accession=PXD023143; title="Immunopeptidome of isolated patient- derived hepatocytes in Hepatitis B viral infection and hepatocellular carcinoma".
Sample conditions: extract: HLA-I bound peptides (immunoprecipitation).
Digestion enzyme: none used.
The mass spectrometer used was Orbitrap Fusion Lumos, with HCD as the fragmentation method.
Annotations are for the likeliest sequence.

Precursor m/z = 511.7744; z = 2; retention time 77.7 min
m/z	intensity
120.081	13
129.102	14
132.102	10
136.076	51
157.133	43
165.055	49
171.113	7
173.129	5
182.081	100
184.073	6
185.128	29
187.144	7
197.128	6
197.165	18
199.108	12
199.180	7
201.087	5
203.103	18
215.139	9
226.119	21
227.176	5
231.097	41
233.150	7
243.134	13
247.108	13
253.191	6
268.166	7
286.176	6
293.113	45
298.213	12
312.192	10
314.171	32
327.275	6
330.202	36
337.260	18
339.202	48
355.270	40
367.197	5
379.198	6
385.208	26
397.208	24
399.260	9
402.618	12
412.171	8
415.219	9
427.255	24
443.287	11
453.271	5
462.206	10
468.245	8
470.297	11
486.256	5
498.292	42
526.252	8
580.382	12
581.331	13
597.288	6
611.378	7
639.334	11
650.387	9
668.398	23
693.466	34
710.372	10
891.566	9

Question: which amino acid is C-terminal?
Residue: tyrosine (Y).

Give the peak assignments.
182.081 -> y1 +Y, 412.171 -> y3 +TE, 185.128 -> b2 +AL, 298.213 -> b3 +I, 427.255 -> b4 +E, 498.292 -> b5 +A, 611.378 -> b6 +I, 293.113 -> y2-H2O, 157.133 -> a2, 399.260 -> a4, 470.297 -> a5, 268.166 -> internal AIT-H2O, 286.176 -> internal AIT, 314.171 -> internal IEA, 415.219 -> internal EAIT, 136.076 -> imm. Y

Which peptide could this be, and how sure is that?
ALIEAITEY
Certainty: 0.99
Apparently also in the isolation window: KLIPQLPTL (2+, m/z 511.83): 132.102 -> y1, 233.150 -> y2, 330.202 -> y3, 355.270 -> b3, 443.287 -> y4, 580.382 -> b5, 668.398 -> y6, 693.466 -> b6, 891.566 -> b8